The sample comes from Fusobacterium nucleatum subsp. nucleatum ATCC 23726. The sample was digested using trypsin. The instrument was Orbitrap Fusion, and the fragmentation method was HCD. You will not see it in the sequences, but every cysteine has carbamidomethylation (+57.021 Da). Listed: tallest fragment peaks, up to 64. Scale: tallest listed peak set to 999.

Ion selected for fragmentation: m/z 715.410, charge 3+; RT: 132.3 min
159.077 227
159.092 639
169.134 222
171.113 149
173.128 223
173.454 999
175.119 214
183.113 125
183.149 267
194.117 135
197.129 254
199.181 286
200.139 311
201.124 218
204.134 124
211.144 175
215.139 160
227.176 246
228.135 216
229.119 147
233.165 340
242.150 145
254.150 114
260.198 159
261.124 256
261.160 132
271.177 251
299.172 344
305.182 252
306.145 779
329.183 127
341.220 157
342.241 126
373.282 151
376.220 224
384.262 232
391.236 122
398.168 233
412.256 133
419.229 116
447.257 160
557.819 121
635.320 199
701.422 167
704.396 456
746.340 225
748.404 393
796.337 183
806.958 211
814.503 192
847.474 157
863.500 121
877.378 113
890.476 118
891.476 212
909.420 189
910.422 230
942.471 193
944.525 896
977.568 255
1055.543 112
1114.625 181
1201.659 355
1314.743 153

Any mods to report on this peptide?
None to report.

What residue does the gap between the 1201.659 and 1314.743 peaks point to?
gap=113.084; residue=leucine or isoleucine (L/I); residue mass=113.084

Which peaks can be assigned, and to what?
260.198 y2 +LK
373.282 y3 +L
701.422 y6 +AQE
814.503 y7 +L
977.568 y8 +Y
1114.625 y9 +H
557.819 y9^2+
1201.659 y10 +S
1314.743 y11 +I
806.958 y15^2+
863.500 y16^2+ +I
159.077 b2 +SA
306.145 b3 +F
419.229 b4 +I
391.236 a4
242.150 int(IGA)
299.172 int(IGAG)

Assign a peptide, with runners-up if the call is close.
1) SAFIIGAGIISHYLAQELLK (confidence 99%)